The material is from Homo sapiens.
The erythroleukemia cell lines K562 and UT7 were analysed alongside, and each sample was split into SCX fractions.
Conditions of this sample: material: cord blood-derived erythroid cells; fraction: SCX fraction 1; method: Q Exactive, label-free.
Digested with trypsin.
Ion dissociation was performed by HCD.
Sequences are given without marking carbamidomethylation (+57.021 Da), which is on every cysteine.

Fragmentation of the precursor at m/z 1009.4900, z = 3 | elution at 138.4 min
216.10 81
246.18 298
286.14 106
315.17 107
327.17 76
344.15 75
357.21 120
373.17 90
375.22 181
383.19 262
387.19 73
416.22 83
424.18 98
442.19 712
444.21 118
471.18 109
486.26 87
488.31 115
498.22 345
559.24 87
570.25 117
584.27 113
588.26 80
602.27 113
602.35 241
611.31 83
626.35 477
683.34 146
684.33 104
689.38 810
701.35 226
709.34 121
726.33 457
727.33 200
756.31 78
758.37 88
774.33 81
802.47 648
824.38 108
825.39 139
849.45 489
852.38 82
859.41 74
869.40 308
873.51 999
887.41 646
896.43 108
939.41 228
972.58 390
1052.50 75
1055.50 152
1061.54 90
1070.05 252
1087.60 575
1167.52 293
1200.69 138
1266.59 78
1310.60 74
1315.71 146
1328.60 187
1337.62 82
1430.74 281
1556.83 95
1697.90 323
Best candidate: LSQSGEVGEPAGTDPGLDDLDVALSNLEVK via the M+1 peak (90%)
Mods: none | Chemical formula: C128H209N33O51 | Matched intensity: 76% | Protein's organism: Homo sapiens | Measured neutral mass: 3025.448 Da (M+1 peak) | Order taken from the database: L1-S4, G5-E6, P10-A11, G12-D14, P15-L17, V29-K30
Peak assignments:
246.18: y2
375.22: y3
488.31: y4
602.35: y5
689.38: y6
802.47: y7
873.51: y8
972.58: y9
1087.60: y10
1200.69: y11
1315.71: y12
1430.74: y13
1697.90: y16
849.45: y16^2+
1070.05: y21^2+
416.22: b4
602.27: b6
701.35: b7
758.37: b8
887.41: b9
1055.50: b11
1328.60: b14
357.21: y3-H2O
1061.54: y21-NH3^2+
584.27: b6-H2O
683.34: b7-H2O
684.33: b7-NH3
869.40: b9-H2O
1310.60: b14-H2O
859.41: a9
216.10: SQ internal
286.14: GEV internal
315.17: LSN internal
327.17: PAGT internal
344.15: LDD internal
373.17: SGEV internal
383.19: VGEP internal
442.19: PAGTD internal
444.21: SNLE internal
498.22: PGLDD internal
611.31: PGLDDL internal